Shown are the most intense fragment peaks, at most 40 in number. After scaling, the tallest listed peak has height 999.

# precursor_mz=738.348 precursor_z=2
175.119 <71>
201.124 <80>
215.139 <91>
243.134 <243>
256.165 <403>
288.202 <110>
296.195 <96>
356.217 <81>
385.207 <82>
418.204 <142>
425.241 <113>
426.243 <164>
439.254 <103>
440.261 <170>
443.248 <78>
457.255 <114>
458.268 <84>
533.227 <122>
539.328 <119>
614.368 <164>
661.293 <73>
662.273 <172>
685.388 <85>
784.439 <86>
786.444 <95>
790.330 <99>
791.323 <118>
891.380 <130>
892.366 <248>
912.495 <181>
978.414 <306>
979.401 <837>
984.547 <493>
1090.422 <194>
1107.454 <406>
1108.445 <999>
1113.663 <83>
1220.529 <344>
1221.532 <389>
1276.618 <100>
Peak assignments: [(175.119, "y1"), (418.204, "y4"), (661.293, "y6"), (790.330, "y7"), (891.380, "y8"), (978.414, "y9"), (1107.454, "y10"), (1220.529, "y11"), (256.165, "b3"), (1090.422, "y10-NH3"), (356.217, "IIE internal"), (443.248, "IIES internal"), (1221.532, "y11 iso1")]
Ranking:
1. AAIIESTEENGGER	90%
Modifications: none | Formula: C59H98N18O26 | Calculated monoisotopic mass: 1474.6900 Da | Share of listed intensity explained: 34% | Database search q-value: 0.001 | Precursor neutral mass: 1474.681 Da

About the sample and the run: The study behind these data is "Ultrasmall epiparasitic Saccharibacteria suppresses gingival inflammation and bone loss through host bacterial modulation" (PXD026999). Species sampled: Schaalia odontolytica. The study asks how association with the ultrasmall epibiont Saccharibacteria (TM7) changes its host bacterium Schaalia odontolytica XH001 and its ability to induce periodontal inflammation. Cell wall proteomes of XH001 cultures with and without the TM7 epibiont (5 biological replicates each) were compared by nanoLC-MS/MS. Conditions of this sample: material: cell wall; medium: brain heart infusion (BHI) broth; time: 24 h growth; extract: mutanolysin-released cell wall proteins. The protease here was trypsin. Mass spectrometer: Orbitrap Fusion.